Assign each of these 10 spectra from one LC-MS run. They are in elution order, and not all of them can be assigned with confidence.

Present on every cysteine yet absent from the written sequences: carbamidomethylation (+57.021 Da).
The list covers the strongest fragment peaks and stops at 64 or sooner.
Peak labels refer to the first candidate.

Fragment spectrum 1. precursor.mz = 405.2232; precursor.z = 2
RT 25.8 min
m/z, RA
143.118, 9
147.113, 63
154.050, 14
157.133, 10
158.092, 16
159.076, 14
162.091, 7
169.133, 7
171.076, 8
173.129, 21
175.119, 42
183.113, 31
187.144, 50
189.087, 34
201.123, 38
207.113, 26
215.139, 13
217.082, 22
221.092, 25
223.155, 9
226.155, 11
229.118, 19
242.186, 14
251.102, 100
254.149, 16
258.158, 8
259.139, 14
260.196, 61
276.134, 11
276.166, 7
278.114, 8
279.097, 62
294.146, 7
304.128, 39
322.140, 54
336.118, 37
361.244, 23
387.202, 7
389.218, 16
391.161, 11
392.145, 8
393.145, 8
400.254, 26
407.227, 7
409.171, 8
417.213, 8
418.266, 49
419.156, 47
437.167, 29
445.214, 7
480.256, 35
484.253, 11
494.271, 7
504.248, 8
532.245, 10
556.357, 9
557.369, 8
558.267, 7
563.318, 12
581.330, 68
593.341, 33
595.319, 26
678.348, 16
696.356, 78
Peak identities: {"y1": 147.113, "a2": 201.123, "b2": 229.118, "y2-18": 242.186, "y2": 260.196, "internal-YGT-18": 304.128, "internal-YGT": 322.140, "internal-DYG": 336.118, "y3": 361.244, "y4-18": 400.254, "y4": 418.266, "internal-DYGT": 437.167, "b5-18": 532.245, "y5-18": 563.318, "y5": 581.330, "y6-18": 678.348, "y6": 696.356}
Peptide: IDYGTLK (prob. 0.98)
Calculated mass: 808.4331 Da
Mass error: -1.5 ppm

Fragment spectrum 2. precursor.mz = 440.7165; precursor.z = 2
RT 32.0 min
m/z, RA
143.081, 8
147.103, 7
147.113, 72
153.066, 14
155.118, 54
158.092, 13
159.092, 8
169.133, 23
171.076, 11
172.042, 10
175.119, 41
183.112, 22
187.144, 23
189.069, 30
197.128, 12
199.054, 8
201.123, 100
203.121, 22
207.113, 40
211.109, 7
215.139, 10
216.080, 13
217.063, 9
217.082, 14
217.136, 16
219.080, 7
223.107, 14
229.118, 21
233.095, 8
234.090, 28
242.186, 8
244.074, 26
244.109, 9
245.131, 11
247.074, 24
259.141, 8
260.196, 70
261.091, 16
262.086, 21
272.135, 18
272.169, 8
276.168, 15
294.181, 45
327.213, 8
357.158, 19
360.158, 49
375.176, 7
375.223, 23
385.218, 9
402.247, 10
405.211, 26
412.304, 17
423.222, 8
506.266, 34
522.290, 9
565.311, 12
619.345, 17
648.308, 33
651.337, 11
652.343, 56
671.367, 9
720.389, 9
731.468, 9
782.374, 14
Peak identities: no ion series assigned
Peptide: not identified

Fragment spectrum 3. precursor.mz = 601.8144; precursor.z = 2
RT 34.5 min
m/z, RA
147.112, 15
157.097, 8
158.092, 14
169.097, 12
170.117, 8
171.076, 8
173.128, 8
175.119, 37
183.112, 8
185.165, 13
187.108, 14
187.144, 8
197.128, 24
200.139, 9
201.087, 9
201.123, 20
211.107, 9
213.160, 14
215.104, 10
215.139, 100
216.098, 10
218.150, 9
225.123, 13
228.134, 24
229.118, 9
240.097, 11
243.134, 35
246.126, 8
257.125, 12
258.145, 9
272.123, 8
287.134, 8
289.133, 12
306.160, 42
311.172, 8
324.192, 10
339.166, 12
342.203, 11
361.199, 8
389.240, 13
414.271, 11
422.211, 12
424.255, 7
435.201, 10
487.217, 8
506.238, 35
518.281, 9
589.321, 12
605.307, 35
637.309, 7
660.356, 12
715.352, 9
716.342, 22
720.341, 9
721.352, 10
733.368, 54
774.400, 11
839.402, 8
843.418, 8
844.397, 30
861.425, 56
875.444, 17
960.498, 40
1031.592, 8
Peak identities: {"y1": 147.112, "a2": 187.108, "b2": 215.104, "y2-18": 258.145, "y3": 389.240, "y4": 518.281, "y5": 589.321, "y6": 660.356, "y7": 774.400, "y8": 875.444}
Peptide: VDLTNAAEIEK (prob. 0.90)
Calculated mass: 1201.6190 Da
Mass error: -4.0 ppm
From protein: Methionine adenosyltransferase 2 subunit beta (MMYC01_203642, A0A175W5K4)
Location: 46-56
Species: Madurella mycetomatis

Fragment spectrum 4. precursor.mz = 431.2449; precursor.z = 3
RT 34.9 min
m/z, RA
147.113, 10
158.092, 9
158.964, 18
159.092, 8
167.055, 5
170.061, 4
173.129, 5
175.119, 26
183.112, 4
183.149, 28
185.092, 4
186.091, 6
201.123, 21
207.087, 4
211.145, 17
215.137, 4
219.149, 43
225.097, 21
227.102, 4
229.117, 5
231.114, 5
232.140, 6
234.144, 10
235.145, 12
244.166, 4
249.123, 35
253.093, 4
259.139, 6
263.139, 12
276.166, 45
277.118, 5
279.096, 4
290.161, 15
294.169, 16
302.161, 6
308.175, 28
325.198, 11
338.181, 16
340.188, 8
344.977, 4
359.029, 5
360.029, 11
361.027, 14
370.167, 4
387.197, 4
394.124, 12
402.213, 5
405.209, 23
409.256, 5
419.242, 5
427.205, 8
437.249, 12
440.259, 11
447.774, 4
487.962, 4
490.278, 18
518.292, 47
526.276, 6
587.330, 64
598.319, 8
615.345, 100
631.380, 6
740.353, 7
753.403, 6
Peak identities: no ion series assigned
Peptide: none found

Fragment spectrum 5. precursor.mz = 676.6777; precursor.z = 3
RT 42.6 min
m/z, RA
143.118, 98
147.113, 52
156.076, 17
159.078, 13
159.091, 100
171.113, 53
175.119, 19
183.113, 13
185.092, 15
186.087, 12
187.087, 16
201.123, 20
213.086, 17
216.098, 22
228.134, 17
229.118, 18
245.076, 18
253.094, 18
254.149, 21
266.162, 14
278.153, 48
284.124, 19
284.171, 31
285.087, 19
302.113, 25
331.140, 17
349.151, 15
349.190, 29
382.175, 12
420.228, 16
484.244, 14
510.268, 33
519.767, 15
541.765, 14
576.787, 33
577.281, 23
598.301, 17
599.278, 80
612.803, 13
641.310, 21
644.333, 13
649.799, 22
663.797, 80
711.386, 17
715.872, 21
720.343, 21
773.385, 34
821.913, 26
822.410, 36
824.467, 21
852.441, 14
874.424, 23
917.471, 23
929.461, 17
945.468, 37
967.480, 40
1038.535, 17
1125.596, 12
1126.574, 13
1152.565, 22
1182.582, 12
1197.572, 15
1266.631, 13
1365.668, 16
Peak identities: {"a2": 143.118, "y1": 147.113, "b2": 171.113, "b3-18": 254.149, "y2": 278.153, "internal-PDA": 284.124, "y3": 349.190, "y4": 420.228, "y14^2+": 715.872, "y15^2+": 773.385, "y16^2+": 821.913, "y16^2+ isotope": 822.410, "y18^2+": 929.461}
Peptide: AVTNPDAVRAELDANAAAMK (prob. 0.90)
Calculated mass: 2027.0106 Da
Mass error: +0.3 ppm
From protein: 5-methyltetrahydropteroyltriglutamate--homocysteine S-methyltransferase (MMYC01_210175, A0A175VRB1)
Location: 370-389
Species: Madurella mycetomatis

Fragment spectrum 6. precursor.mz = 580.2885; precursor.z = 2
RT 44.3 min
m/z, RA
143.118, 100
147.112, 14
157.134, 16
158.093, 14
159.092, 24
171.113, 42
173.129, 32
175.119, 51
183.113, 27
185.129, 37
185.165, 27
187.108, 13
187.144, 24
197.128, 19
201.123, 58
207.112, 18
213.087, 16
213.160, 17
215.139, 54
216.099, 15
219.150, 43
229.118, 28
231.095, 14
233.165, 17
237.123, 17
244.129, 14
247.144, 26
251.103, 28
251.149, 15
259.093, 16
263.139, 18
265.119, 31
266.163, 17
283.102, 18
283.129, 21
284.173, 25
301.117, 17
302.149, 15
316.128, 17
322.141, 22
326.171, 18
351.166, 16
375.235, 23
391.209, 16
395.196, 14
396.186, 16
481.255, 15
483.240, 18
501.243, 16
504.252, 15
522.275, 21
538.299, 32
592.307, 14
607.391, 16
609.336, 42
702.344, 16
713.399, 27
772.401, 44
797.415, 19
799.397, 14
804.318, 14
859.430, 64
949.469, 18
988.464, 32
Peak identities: no ion series assigned
Peptide: unknown

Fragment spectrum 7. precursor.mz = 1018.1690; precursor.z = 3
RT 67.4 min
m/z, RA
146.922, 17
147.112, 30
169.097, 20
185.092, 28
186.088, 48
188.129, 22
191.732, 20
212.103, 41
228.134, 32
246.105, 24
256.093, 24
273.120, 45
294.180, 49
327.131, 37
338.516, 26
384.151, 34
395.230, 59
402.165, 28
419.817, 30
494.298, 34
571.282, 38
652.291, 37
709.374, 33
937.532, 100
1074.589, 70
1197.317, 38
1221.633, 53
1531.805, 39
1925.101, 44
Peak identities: no ion series assigned
Peptide: no confident match

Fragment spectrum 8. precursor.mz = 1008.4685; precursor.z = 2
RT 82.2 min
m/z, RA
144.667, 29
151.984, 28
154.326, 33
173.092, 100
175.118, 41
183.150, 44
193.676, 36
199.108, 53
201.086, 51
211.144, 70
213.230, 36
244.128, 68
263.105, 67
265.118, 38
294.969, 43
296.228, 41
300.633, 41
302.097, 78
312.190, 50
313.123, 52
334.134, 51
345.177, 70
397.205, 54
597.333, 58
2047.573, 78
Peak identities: no ion series assigned
Peptide: no reliable match

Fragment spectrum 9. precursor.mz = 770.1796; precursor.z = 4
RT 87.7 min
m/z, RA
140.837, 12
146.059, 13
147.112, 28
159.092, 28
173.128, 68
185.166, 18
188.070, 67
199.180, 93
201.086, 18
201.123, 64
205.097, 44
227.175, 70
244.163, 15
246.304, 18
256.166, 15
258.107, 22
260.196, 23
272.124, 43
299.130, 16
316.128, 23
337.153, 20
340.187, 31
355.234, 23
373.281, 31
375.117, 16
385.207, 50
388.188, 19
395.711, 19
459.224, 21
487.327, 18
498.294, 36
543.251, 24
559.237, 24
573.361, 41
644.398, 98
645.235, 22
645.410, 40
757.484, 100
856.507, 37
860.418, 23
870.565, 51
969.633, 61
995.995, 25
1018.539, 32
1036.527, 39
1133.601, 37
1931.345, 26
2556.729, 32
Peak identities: no ion series assigned
Peptide: unidentified

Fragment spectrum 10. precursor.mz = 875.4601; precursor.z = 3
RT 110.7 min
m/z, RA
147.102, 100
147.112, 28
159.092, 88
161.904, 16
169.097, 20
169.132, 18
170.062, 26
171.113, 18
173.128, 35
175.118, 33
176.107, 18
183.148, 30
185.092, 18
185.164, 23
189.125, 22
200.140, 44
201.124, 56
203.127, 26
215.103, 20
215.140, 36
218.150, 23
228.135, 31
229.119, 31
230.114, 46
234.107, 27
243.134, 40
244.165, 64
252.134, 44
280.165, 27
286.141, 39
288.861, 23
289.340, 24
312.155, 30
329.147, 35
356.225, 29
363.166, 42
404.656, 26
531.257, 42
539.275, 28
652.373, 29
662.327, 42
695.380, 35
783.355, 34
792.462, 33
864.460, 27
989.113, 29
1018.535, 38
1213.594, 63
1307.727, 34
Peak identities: no ion series assigned
Peptide: none found

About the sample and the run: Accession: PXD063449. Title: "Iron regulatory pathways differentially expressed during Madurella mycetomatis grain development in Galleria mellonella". This sample is of Madurella mycetomatis origin. Recorded for this sample: strain: MM55; material: mycelia; treatment: iron limitation; time: 7 days; medium: iron-deplete yeast nitrogen base with glucose and glutamine, pH 6.5; extract: SDS lysate, FASP tryptic digest. The proteins underwent trypsin digestion. The mass spectrometer used was Q Exactive, with HCD as the fragmentation method.